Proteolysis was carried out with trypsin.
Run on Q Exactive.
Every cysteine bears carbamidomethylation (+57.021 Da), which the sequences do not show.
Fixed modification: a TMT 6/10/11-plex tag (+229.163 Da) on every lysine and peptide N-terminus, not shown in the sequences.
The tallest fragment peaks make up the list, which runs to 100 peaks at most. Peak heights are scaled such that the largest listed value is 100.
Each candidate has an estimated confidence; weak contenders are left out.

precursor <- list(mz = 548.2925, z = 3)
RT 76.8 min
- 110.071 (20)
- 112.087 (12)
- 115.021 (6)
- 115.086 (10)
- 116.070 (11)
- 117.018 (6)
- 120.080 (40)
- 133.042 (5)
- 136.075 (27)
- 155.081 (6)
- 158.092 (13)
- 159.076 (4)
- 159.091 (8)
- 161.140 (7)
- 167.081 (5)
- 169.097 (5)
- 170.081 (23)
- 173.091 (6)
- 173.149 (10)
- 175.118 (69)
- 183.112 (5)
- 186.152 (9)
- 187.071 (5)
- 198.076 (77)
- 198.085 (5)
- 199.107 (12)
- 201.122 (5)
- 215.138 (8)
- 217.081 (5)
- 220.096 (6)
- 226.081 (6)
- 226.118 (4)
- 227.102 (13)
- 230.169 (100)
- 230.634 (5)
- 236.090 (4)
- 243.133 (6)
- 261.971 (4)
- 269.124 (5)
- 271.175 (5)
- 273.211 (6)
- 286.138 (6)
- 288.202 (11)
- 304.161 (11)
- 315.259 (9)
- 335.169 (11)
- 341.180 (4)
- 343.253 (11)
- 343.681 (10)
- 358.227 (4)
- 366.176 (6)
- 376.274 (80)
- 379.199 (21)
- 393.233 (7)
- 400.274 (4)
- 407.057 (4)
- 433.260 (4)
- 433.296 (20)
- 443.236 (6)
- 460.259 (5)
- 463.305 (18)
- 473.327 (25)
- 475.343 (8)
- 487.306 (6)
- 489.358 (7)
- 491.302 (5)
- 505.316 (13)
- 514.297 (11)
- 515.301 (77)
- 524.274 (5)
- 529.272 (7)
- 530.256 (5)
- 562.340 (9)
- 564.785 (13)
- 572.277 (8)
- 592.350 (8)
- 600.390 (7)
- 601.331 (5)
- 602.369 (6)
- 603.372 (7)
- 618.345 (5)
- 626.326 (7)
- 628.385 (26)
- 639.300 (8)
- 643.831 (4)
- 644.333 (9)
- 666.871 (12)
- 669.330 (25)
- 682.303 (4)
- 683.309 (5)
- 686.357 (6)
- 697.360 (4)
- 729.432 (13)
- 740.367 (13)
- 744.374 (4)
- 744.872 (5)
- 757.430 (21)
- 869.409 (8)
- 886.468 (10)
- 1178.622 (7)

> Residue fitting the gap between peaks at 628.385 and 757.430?
Spacing 129.045 -> glutamate (E), residue mass 129.043.

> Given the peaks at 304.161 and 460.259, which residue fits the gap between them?
The gap is 156.098, which matches arginine (R), residue mass 156.101.

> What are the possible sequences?
LGDLEEAPERER
Posterior probability: 99%

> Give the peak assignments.
112.087 (imm(R-NH3)) | 158.092 (y1-NH3) | 175.118 (y1) | 230.169 (cleaved tag) | 230.634 (y3^2) | 286.138 (int(GDL)) | 304.161 (y2) | 315.259 (a1) | 335.169 (y5-NH3^2) | 343.253 (b1) | 343.681 (y5^2) | 379.199 (y6^2) | 400.274 (b2) | 443.236 (y3-NH3) | 460.259 (y3) | 487.306 (a3) | 515.301 (b3) | 564.785 (y9^2) | 572.277 (y4-NH3) | 600.390 (a4) | 628.385 (b4) | 669.330 (y5-NH3) | 686.357 (y5) | 729.432 (a5) | 740.367 (y6-NH3) | 757.430 (b5) | 869.409 (y7-NH3) | 886.468 (b6)